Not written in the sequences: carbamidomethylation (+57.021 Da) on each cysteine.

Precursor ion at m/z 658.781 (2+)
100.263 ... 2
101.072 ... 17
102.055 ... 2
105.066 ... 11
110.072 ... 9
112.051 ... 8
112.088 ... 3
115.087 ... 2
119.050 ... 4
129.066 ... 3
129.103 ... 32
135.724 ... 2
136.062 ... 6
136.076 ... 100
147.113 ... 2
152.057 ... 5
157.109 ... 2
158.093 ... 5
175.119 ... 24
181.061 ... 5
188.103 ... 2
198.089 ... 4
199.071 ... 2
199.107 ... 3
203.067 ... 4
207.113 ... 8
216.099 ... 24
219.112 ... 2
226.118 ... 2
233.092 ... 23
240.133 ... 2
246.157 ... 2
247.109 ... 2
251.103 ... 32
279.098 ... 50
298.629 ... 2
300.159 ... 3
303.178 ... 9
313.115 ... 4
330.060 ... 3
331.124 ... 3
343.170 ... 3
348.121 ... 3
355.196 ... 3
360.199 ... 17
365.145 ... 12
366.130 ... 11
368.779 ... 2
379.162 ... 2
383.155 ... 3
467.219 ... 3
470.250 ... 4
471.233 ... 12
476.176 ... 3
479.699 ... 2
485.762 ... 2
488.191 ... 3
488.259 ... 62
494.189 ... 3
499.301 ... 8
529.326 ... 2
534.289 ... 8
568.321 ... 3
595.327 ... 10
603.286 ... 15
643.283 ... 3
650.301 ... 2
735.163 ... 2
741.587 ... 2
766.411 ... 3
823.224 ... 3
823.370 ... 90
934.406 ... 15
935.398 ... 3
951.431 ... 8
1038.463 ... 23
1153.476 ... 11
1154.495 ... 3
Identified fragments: Q immonium = 101.072 | R-17 immonium = 112.088 | int. GA = 129.066 | Y immonium = 136.076 | y1-18 = 157.109 | y1-17 = 158.093 | y1 = 175.119 | int. SQ-28 = 188.103 | int. SQ-18 = 198.089 | int. DS = 203.067 | int. SQ = 216.099 | y2 = 246.157 | a2 = 251.103 | b2 = 279.098 | y3 = 303.178 | int. DSQ-18 = 313.115 | int. DSQ = 331.124 | y4-17 = 343.170 | b3-18 = 348.121 | y4 = 360.199 | b3 = 366.130 | int. SQY = 379.162 | y5-17 = 471.233 | b4-18 = 476.176 | y5 = 488.259 | b4 = 494.189 | y6 = 603.286 | y7-17 = 643.283 | y8 = 823.370 | y9-17 = 934.406 | y9 = 951.431 | y10 = 1038.463
Ranked matches: {"YDSQYGDQGGAR": 0.99}
PTMs: none
Calculated monoisotopic mass: 1315.5429 Da
Matched intensity: 70%
Cleavages seen: 9 of 11
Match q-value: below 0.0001
Residues whose order the peaks leave open: Y1-D2, Y5-G6

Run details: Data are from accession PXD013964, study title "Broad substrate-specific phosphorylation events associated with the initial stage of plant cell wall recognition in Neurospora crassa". The sample was sourced from Neurospora crassa. The sample: strain: FGSC 2489; genotype: wild type; medium: Vogel's salts, pre-grown on 2% sucrose; treatment: cellobiose; dose: 0.5%; time: 2 minute. For digestion, trypsin was used. Which instrument? Q Exactive.